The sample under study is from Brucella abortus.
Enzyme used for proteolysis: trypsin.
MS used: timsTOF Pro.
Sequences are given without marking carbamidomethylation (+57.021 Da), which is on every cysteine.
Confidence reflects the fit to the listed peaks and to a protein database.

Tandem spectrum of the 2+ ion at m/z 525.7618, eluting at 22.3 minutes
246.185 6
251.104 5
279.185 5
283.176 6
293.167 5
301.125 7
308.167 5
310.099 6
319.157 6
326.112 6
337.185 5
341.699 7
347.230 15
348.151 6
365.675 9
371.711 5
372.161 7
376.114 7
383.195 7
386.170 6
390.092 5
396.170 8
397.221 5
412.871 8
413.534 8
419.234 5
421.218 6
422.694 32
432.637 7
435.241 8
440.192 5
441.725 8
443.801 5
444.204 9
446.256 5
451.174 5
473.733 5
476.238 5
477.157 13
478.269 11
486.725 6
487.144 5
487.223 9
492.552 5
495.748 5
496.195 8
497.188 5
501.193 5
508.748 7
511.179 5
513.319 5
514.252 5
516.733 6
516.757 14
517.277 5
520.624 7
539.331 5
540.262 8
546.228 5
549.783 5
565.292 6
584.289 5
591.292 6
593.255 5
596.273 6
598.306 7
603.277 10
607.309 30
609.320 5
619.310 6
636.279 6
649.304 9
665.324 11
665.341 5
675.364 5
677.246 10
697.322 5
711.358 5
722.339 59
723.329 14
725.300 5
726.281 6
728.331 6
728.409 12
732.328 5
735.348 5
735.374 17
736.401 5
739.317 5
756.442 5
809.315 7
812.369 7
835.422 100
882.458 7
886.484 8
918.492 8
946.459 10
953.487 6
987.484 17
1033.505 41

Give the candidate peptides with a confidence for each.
{"NTLDEMTVK": 0.99}

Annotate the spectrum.
246.19 y2+ | 347.23 y3+ | 478.27 y4+ | 607.31 y5+ | 722.34 y6+ | 835.42 y7+ | 444.20 b4+ | 516.76 p-H2O++

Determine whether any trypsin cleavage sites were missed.
No site was missed.

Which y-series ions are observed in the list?
y2, y3, y4, y5, y6 and y7.